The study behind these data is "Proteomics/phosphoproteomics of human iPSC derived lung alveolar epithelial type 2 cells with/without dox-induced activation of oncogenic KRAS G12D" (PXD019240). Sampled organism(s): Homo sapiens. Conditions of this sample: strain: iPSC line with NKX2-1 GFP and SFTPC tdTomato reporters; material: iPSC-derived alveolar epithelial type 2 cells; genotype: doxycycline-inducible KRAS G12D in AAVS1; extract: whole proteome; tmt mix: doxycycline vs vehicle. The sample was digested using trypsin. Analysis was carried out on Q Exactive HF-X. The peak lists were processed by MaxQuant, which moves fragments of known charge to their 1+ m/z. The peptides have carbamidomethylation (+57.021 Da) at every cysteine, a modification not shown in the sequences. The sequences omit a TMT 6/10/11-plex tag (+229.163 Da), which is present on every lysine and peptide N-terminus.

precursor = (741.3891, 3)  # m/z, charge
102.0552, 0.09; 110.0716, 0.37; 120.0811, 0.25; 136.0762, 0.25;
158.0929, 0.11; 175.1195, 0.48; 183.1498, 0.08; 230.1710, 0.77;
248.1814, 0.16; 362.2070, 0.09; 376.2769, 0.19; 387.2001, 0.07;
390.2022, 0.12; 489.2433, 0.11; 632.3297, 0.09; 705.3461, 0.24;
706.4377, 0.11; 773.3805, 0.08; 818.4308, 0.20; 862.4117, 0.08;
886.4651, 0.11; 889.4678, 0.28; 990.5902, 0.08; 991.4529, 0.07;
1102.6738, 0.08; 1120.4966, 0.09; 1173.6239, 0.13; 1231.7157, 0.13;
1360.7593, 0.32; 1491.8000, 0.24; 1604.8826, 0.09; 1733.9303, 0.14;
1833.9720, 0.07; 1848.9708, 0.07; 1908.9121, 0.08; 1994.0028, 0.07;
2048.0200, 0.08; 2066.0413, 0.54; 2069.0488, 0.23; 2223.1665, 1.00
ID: CLEKIEEMLENAER 99%
Modifications: only the fixed ones | Molecular formula: C88[13C]8H162N22[15N]2O31S2 | Monoisotopic mass: 2221.1488 Da | Backbone bonds with an ion: 9 of 13 | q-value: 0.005 | Protein: Double-strand break repair protein MRE11 (MRE11, P49959) | Precursor neutral mass: 2221.145 Da | Specificity: one end was not made by the enzyme
Marked peaks: 175.12 = y1, 489.24 = y4, 862.41 = y7, 991.45 = y8, 1120.50 = y9, 390.20 = b1, 632.33 = b3, 1102.67 = b5, 1231.72 = b6, 1360.76 = b7, 1491.80 = b8, 1604.88 = b9, 1733.93 = b10, 158.09 = y1-NH3, 362.21 = a1, 102.06 = immonium E, 230.17 = intact tag